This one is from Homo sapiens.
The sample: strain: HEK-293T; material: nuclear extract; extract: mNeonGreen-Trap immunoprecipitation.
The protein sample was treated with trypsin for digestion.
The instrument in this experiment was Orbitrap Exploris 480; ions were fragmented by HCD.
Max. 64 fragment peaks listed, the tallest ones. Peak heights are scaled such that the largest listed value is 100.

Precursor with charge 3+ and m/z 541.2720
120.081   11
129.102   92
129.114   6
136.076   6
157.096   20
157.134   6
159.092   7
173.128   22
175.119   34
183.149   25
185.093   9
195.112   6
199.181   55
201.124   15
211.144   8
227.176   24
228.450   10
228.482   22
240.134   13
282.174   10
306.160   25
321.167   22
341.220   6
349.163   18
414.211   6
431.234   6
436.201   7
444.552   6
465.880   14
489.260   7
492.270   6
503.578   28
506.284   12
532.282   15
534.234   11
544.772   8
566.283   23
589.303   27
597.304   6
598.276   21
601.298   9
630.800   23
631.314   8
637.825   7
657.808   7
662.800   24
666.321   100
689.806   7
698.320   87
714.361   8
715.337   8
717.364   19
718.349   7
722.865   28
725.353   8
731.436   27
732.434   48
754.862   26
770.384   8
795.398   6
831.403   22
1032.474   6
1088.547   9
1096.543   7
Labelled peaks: 175.119 = y1, 306.160 = y2, 534.234 = y8++, 598.276 = y9++, 662.800 = y10++, 698.320 = y11++, 465.880 = y11+++, 754.862 = y12++, 503.578 = y12+++, 227.176 = b2, 566.283 = y9-CH4SO++, 630.800 = y10-CH4SO++, 666.321 = y11-CH4SO++, 689.806 = y11-NH3++, 722.865 = y12-CH4SO++, 715.337 = b12-H2O++, 199.181 = a2, 129.114 = imm(R)
Sequences that fit:
1. LLAEKEREM(ox)AEMR (0.90)
2. LLAEKEREMAEM(ox)R (0.05)
The fragments leave the site open.
Mods: oxidation on M9; Chemical formula: C66H116N20O23S2; Calculated monoisotopic mass: 1620.7964 Da; Error: -1.3 ppm; Intensity explained: 46%; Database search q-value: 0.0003; Protein match: Prelamin-A/C (LMNA, P02545); Residues: 337-349; Protein's organism: Homo sapiens; Residues whose order the peaks leave open: E6-E11